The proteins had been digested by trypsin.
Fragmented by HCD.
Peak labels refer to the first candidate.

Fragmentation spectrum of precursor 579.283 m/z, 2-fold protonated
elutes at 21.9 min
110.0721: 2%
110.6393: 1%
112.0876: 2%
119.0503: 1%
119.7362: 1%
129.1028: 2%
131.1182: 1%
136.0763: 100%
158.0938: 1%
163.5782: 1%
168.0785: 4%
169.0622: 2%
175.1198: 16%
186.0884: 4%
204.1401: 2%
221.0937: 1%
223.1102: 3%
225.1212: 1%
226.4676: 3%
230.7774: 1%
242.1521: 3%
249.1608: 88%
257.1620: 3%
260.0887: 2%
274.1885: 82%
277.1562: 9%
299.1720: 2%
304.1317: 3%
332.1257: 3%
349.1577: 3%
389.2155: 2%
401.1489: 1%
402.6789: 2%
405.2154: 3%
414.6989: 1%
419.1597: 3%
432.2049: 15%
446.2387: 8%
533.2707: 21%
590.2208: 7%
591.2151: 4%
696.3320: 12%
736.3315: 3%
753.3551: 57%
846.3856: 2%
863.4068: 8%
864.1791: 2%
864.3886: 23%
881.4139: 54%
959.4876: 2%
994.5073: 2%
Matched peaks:
- 175.1198: y1 +R
- 274.1885: y2 +V
- 389.2155: y3 +D
- 446.2387: y4 +G
- 533.2707: y5 +S
- 696.3320: y6 +Y
- 753.3551: y7 +G
- 881.4139: y8 +Q
- 994.5073: y9 +I
- 277.1562: b2 +YI
- 405.2154: b3 +Q
- 158.0938: y1-NH3
- 257.1620: y2-NH3
- 736.3315: y7-NH3
- 863.4068: y8-H2O
- 864.3886: y8-NH3
- 432.2049: y8-H2O^2
- 249.1608: a2
- 186.0884: internal-QG
- 221.0937: internal-GY
- 242.1521: internal-IQ
- 260.0887: internal-SGD
- 299.1720: internal-IQG
- 112.0876: R-NH3 immonium
- 136.0763: Y immonium
Suggested sequence: YIQGYSGDVR
Match confidence: confident, 99%
Runners-up: nothing close
PTMs: none | Share of listed intensity explained: 90% | Bonds covered: 9 of 9 | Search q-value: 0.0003 | Order taken from the database: none